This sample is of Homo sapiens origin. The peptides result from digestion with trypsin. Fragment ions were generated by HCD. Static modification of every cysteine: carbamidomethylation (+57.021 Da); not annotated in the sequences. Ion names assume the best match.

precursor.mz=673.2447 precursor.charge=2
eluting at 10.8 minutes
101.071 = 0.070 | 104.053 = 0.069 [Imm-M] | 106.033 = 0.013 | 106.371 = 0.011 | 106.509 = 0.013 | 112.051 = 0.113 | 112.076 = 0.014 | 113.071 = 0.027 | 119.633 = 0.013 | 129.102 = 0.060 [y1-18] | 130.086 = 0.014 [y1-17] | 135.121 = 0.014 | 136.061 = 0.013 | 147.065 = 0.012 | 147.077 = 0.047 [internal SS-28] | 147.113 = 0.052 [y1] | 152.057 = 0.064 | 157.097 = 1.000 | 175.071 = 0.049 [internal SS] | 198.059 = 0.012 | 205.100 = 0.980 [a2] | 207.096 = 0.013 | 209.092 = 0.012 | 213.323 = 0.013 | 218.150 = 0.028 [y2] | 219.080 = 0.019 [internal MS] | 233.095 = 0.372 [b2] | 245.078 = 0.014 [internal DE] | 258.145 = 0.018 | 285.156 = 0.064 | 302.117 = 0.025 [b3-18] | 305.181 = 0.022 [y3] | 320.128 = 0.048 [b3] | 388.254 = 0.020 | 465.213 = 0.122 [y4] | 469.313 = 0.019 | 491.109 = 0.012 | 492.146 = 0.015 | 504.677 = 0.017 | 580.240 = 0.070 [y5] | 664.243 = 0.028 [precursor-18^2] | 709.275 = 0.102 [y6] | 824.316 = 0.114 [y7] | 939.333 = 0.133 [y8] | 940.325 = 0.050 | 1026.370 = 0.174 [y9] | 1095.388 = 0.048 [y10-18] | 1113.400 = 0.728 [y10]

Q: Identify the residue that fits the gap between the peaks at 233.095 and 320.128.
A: A gap of 87.033 fits serine (S), residue mass 87.032.

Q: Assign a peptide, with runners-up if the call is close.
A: TMSSDDEDCSAK
Confidence in the match: 0.90

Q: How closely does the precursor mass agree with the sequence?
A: The calculated m/z equals 673.2478; accordingly, the error equals -4.5 ppm.

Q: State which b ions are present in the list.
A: b2 and b3.